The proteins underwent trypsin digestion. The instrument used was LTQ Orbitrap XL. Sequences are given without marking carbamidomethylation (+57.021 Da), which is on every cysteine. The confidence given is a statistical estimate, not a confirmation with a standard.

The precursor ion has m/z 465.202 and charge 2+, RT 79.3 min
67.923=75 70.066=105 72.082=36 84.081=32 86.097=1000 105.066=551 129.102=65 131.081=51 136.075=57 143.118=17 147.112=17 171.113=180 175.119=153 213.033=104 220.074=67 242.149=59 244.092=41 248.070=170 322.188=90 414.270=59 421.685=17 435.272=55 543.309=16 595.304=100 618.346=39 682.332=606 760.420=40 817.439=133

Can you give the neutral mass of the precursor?
The m/z less the proton mass (1.00728), all multiplied by 2, is 928.389 Da.

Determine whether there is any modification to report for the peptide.
Modifications to report: none.

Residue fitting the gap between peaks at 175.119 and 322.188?
The spacing comes out at 147.069. That corresponds to phenylalanine (F), residue mass 147.068.

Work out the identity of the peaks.
86.097 = immonium L/I | 175.119 = y1 | 220.074 = a2 | 248.070 = b2 | 322.188 = y2 | 421.685 = y6++ | 435.272 = y3 | 595.304 = y4 | 682.332 = y5

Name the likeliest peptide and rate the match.
SCSCLFR
Confidence in the match: high

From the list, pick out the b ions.
b2.